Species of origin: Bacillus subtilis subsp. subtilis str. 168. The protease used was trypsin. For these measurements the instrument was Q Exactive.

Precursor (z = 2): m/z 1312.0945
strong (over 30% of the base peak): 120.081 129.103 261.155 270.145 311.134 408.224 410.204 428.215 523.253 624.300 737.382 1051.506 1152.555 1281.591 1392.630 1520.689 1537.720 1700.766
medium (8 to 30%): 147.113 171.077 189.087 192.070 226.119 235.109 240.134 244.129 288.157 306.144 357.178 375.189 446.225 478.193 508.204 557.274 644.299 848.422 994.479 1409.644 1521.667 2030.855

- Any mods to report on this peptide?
  No, none to report.

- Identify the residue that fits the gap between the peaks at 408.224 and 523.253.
  gap=115.029; residue=aspartate (D); residue mass=115.027

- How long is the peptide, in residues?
  23 amino acid residues.

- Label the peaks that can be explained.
  imm. F at 120.081; y1-H2O at 129.103; y1 at 147.113; b2-H2O at 171.077; b2 at 189.087; int. FS at 235.109; y2-NH3 at 244.129; y2 at 261.155; b3-H2O at 270.145; b3 at 288.157; int. SAF at 306.144; b4-H2O at 357.178; b4 at 375.189; y3 at 408.224; b5-H2O at 428.215; b5 at 446.225; int. TDFN at 478.193; int. SEQY at 508.204; y4 at 523.253; y5 at 624.300; y6 at 737.382; y7-NH3 at 848.422

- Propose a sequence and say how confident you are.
  STVSAFSEQYQQETGDQLTDFNK, probability 99%

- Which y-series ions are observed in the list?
  y1, y2, y3, y4, y5 and y6.

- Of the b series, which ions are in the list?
  b2, b3, b4 and b5.

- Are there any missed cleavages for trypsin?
  No missed cleavages.